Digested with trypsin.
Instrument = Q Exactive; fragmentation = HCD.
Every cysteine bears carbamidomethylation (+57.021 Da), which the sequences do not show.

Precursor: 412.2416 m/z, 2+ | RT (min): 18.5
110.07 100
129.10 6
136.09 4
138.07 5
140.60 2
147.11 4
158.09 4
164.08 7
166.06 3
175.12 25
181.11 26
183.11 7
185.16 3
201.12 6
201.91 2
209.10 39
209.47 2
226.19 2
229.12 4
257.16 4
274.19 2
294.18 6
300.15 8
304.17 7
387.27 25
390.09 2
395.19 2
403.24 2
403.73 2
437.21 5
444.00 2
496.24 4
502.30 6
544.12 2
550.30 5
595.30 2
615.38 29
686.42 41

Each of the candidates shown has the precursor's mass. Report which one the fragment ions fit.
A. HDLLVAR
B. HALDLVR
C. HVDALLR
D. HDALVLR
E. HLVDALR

B (HALDLVR). Matched b and y fragment ions: 2 for A, 9 for B, 3 for C, 4 for D and 2 for E.

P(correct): 0.99
Peak labels: {"110.07": "imm. H", "158.09": "y1-NH3", "175.12": "y1", "181.11": "a2", "201.12": "int(LD-CO)", "209.10": "b2", "229.12": "int(LD)", "257.16": "y2-NH3", "274.19": "y2", "300.15": "int(ALD)", "304.17": "b3-H2O", "387.27": "y3", "403.24": "precursor-H2O 2+", "437.21": "b4", "502.30": "y4", "550.30": "b5", "615.38": "y5", "686.42": "y6"}